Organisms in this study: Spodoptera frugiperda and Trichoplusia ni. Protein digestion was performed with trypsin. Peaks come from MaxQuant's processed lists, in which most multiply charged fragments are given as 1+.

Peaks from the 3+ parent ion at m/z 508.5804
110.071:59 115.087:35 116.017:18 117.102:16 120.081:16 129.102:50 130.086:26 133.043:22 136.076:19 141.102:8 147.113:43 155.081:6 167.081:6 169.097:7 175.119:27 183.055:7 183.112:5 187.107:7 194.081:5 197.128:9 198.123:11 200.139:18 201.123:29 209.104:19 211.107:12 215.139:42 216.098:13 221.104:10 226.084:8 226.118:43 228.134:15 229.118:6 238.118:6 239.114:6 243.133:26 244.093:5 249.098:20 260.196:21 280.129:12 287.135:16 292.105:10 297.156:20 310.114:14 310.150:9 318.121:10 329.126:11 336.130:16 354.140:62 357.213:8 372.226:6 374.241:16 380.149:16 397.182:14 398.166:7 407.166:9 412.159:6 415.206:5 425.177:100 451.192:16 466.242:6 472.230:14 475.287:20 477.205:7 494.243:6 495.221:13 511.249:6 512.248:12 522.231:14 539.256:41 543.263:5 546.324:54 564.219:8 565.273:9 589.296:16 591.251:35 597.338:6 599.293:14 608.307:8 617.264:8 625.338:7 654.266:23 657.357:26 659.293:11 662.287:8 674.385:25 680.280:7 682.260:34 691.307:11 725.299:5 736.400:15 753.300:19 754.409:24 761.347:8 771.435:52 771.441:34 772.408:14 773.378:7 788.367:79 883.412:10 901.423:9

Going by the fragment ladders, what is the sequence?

Given a precursor m/z of 508.5804 and a charge of 3+, the neutral mass equals 1522.719 Da.

Reading from the C-terminal end, the y series starts at water plus a proton (19.018):
y1 147.113: +128.095 = K
y2 260.196: +113.083 = L/I
y3 374.241: +114.045 = N
y4 475.287: +101.046 = T
y5 546.324: +71.037 = A
y6 674.385: +128.061 = Q
y7 771.435: +97.050 = P
End of the y ladder to MH+: 752.29 = unidentified residues

The b-ion series, read from the N-terminus, with a start of 1.007 (one proton):
b ion 354.140: +353.133 = unidentified residues
b ion 425.177: +71.037 = A
b ion 522.231: +97.054 = P
b ion 682.260: +160.029 = C(+57.02)
b ion 753.300: +71.040 = A

Result: <gap 353.133>APC(+57.02)APQATNLK, incomplete where a mass is shown. I and L are not distinguished.

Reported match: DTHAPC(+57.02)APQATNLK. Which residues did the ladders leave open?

- DTH: calculated 353.134, observed 353.133
The peptide's calculated mass is 1522.720 Da.

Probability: 0.99
Peak identities: imm(H) at 110.071 | y(1)-18 at 129.102 | y(1)-17 at 130.086 | imm(C(cam)) at 133.043 | y(1) at 147.113 | y(2) at 260.196 | int. ATN at 287.135 | int. APQ at 297.156 | int. THA at 310.150 | int. APC(+57.02) at 329.126 | b(3)-18 at 336.130 | b(3) at 354.140 | y(3)-17 at 357.213 | y(3) at 374.241 | a(4) at 397.182 | b(4)-18 at 407.166 | b(4) at 425.177 | y(4) at 475.287 | int. PQATN at 512.248 | b(5) at 522.231 | y(5) at 546.324 | a(6) at 654.266 | y(6)-17 at 657.357 | y(6) at 674.385 | b(6) at 682.260 | a(7) at 725.299 | b(7) at 753.300 | y(7)-17 at 754.409 | y(7) at 771.435